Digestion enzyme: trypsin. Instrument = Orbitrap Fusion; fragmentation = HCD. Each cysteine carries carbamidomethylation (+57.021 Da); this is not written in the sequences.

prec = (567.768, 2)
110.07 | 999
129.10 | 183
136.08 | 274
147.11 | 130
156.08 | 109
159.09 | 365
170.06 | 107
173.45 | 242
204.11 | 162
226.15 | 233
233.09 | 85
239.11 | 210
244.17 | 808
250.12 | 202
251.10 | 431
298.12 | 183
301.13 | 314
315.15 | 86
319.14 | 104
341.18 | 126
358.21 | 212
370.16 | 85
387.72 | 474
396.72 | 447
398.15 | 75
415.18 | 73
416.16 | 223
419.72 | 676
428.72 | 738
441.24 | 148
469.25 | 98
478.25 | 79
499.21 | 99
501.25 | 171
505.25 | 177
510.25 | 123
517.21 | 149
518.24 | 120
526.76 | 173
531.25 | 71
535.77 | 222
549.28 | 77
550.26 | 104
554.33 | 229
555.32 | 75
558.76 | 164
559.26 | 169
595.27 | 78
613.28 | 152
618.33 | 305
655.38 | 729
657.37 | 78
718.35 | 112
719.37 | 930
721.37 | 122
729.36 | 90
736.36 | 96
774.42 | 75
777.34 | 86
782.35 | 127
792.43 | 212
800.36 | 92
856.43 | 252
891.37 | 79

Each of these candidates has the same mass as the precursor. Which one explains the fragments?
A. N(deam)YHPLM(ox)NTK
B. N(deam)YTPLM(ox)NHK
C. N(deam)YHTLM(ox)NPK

C, namely N(deam)YHTLM(ox)NPK. b and y ions matched: 6 for A, 4 for B and 13 for C.

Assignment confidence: confident, 99%
Matched peaks:
y1+ 147.11
y2+ 244.17
y3+ 358.21
y4+ 505.25
y5+ 618.33
y6+ 719.37
y7+ 856.43
y7++ 428.72
y8++ 510.25
b3+ 416.16
b4+ 517.21
b6+ 777.34
b7+ 891.37
y1-H2O+ 129.10
y2-H2O+ 226.15
y3-NH3+ 341.18
y4-CH4SO+ 441.24
y5-CH4SO+ 554.33
y6-CH4SO+ 655.38
y7-CH4SO+ 792.43
y7-CH4SO++ 396.72
y7-H2O++ 419.72
y8-CH4SO++ 478.25
y8-H2O++ 501.25
b3-H2O+ 398.15
a2+ 251.10
precursor-CH4SO++ 535.77
precursor-H2O++ 558.76
precursor-NH3++ 559.26
HT internal 239.11
YH internal 301.13
immonium H 110.07
immonium Y 136.08